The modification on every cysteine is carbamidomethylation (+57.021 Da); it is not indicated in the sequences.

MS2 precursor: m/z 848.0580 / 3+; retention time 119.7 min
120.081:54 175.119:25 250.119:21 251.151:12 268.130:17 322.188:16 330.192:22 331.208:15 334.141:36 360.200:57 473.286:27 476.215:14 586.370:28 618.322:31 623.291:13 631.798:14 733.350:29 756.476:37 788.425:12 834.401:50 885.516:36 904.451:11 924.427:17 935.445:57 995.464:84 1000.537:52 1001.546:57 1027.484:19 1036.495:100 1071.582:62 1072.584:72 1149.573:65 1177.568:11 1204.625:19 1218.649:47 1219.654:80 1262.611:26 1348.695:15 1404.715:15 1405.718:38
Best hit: STGGWDDDGNPVHGTFATAAAELPR, probability 60%; or something else, probability 40%
Peak assignments:
120.081 54 imm F
175.119 25 y(1)
250.119 21 none
251.151 12 none
268.130 17 none
322.188 16 none
330.192 22 none
331.208 15 none
334.141 36 none
360.200 57 none
473.286 27 none
476.215 14 none
586.370 28 none
618.322 31 none
623.291 13 none
631.798 14 none
733.350 29 none
756.476 37 none
788.425 12 none
834.401 50 none
885.516 36 none
904.451 11 none
924.427 17 none
935.445 57 none
995.464 84 none
1000.537 52 none
1001.546 57 none
1027.484 19 y(20)++
1036.495 100 none
1071.582 62 none
1072.584 72 none
1149.573 65 none
1177.568 11 none
1204.625 19 y(12)
1218.649 47 none
1219.654 80 none
1262.611 26 none
1348.695 15 none
1404.715 15 none
1405.718 38 none
Further peaks fit a co-eluting peptide: LHAVLDDCAPSTILTTTDSAEGVR (3+), giving 251.151 b(2) | 322.188 b(3) | 331.208 y(3) | 618.322 y(6) | 733.350 y(7) | 834.401 y(8) | 924.427 b(8) | 935.445 y(9) | 995.464 b(9) | 1036.495 y(10) | 1149.573 y(11)

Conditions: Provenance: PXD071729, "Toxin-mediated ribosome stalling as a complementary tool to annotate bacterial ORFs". This sample is of Mycobacterium tuberculosis H37Rv origin. Peptides were produced with trypsin as the protease. Instrument = Orbitrap Eclipse.